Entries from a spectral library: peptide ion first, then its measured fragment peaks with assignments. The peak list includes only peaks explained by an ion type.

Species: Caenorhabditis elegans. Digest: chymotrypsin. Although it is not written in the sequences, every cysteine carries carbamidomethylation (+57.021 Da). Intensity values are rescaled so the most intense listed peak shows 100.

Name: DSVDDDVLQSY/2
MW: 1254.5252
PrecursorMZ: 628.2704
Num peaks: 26
136.076 31 imm. Y
159.113 5 int(SV-CO)
175.072 18 a2+
182.081 100 y1+
185.056 7 b2-H2O+
187.108 10 int(SV)
203.067 20 b2+
215.103 13 int(VD)
231.062 9 int(DD)
242.150 21 int(LQ)
251.103 12 y2-H2O+
269.114 62 y2+
284.125 33 b3-H2O+
302.135 12 b3+
330.130 20 int(VDD)
346.089 43 int(DDD)
379.162 24 y3-H2O+
397.173 5 y3+
399.152 15 b4-H2O+
417.162 26 b4+
445.157 39 int(VDDD)
514.179 14 b5-H2O+
532.190 12 b5+
647.216 25 b6+
728.274 11 b7-H2O+
746.284 12 b7+
Match confidence: almost certain

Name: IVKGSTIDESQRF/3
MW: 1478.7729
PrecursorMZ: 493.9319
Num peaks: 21
185.165 24 a2+
199.072 4 int(ES-H2O)
213.160 8 b2+
216.099 5 int(SQ)
217.083 13 int(ES)
245.078 10 int(DE)
305.162 8 y2-NH3+
322.189 10 y2+
374.205 13 int(KGST)
433.221 10 y3-NH3+
450.248 19 y3+
501.243 4 int(ESQR)
558.363 11 a6+
568.347 19 b6-H2O+
586.358 27 b6+
648.312 20 y5-H2O+
666.322 60 y5+
763.339 12 y6-H2O+
781.350 100 y6+
814.470 5 b8+
1139.535 8 y10+
Match confidence: almost certain

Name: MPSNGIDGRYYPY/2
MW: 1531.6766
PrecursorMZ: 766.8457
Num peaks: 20
136.076 21 imm. Y
157.097 10 int(PS-CO)
185.092 16 int(PS)
201.106 15 a2+
229.101 11 b2+
279.134 100 y2+
316.133 18 b3+
356.157 15 int(PSNG)
540.256 11 int(GRYY)
701.328 10 y12++
818.386 83 y6+
933.414 51 y7+
1046.495 25 y8+
1103.517 65 y9+
1217.560 47 y10+
1226.565 39 a11+
1254.564 12 b11+
1287.563 14 y11-NH3+
1304.592 91 y11+
1401.646 27 y12+
Match confidence: almost certain

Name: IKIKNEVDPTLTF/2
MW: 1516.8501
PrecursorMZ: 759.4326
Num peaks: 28
166.086 42 y1+
171.113 19 int(PT-CO)
181.097 37 int(PT-H2O)
187.144 21 int(TL-CO)
199.108 28 int(PT)
215.139 31 int(TL)
242.187 49 b2+
244.093 19 int(NE)
249.124 13 y2-H2O+
267.134 100 y2+
294.182 22 int(PTL-H2O)
296.125 27 int(DPT-H2O)
312.192 11 int(PTL)
314.136 12 int(DPT)
337.260 10 b3-H2O+
355.271 17 b3+
413.240 9 int(PTLT)
470.778 13 b8++
560.308 11 y5-H2O+
569.829 10 b10++
578.319 17 y5+
726.452 13 b6+
825.523 36 b7+
922.541 13 b8-H2O+
940.548 84 b8+
1120.640 53 b10-H2O+
1138.649 44 b10+
1251.736 29 b11+
Match confidence: almost certain